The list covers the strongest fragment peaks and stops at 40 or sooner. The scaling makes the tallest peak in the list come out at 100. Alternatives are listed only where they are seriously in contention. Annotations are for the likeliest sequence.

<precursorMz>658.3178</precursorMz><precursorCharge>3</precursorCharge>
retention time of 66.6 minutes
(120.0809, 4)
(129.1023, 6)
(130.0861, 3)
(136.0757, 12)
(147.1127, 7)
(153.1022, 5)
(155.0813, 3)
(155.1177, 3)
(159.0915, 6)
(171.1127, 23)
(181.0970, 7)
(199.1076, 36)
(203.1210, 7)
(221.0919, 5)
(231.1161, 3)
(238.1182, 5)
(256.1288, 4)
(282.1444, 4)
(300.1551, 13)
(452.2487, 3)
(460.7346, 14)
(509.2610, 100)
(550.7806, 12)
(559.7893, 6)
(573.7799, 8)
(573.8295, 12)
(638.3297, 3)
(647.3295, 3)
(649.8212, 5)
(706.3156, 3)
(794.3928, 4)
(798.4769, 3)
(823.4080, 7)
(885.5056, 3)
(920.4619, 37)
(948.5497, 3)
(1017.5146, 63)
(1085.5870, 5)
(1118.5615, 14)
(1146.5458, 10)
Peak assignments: 136.0757 is imm(Y), 1146.5458 is y8, 573.7799 is y8(2+), 159.0915 is imm(W), 221.0919 is b2, 706.3156 is y5
Best hit: YGVGSTYVPTK[GG]WSEER - 60%; anything else - 40%
Neutral mass: 1971.932 Da
Another precursor seems to contribute: TPTPPGQWTGFK (2+, m/z 658.84): 147.1127 is y1, 199.1076 is b2, 300.1551 is b3, 452.2487 is y4, 638.3297 is y5, 823.4080 is y7, 920.4619 is y8, 1017.5146 is y9, 1118.5615 is y10

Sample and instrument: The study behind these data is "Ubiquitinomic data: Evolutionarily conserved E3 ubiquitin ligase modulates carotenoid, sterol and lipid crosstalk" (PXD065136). organism=Phaffia rhodozyma. Experimental condition: strain: CBS 6938; material: cells; time: 12 h culture; extract: K-ε-GG ubiquitin remnant peptide enrichment. Peptides were produced with trypsin as the protease. Setup: Q Exactive HF-X, HCD.